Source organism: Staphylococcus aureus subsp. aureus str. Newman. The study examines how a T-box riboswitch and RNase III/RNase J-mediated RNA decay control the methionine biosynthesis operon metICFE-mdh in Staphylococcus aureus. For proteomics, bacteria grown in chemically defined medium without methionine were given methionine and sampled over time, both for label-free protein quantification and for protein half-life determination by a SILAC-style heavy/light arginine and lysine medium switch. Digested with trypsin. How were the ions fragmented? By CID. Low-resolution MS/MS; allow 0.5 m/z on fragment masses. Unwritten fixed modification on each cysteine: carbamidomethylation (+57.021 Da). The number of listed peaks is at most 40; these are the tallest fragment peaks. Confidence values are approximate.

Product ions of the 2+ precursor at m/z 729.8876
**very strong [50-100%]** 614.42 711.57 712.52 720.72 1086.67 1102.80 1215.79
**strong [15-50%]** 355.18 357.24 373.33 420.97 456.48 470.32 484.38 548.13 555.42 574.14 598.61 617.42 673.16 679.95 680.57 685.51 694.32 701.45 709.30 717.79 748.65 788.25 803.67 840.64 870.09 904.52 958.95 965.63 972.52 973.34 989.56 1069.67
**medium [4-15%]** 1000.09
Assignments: 373.33: y3+ +EPK | 617.42: y5+ +ML | 989.56: y8+ +QLM | 1102.80: y9+ +L | 1215.79: y10+ +I | 673.16: y11++ +E | 357.24: b3+ +NEI | 470.32: b4+ +L | 711.57: b6+ +QL | 1086.67: b9+ +MML | 972.52: y8-NH3+ | 1069.67: b9-NH3+ | 720.72: parent-H2O++
Sequences that fit: {"NEILQLMMLEPK": "very strong, 99%"}
Modified residues: none; Chemical formula: C64H111N15O19S2; Calculated mass: 1457.7622 Da; Precursor error: -1.1 ppm; Backbone bonds with an ion: 7 of 11; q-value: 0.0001; Organism: Staphylococcus aureus; Observed mass: 1457.761 Da; Residues whose order the peaks leave open: Q5-L6, M8-L9, E10-K12